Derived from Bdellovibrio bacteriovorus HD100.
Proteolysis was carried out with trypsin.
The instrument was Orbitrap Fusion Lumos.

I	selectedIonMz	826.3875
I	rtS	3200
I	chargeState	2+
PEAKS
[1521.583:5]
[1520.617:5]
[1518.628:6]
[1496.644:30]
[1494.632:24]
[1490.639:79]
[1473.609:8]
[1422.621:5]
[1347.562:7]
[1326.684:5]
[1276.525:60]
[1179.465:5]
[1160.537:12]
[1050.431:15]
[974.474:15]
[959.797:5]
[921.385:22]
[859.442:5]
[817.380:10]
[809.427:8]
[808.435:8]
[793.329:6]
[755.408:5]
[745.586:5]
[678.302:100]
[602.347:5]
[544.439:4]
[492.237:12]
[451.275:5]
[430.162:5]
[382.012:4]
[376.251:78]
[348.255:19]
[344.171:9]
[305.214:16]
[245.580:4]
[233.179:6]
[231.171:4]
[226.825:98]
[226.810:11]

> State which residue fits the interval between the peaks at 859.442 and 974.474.
Difference 115.032, in line with aspartate (D) (residue mass 115.027).

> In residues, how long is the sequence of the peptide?
Residue count: 12.

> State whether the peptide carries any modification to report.
Yes: a TMTpro tag on the N-terminus.

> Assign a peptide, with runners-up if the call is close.
[TMTpro]-APEEGADGEMWR (confidence 0.99)

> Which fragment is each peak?
305.214: tag ion, 344.171: y2-NH3+, 348.255: a1+, 376.251: b1+, 492.237: y3+, 602.347: b3+, 678.302: y5+, 793.329: y6+, 817.380: parent-H2O++, 859.442: b6+, 921.385: y8+, 974.474: b7+, 1050.431: y9+, 1160.537: b9+, 1179.465: y10+, 1276.525: y11+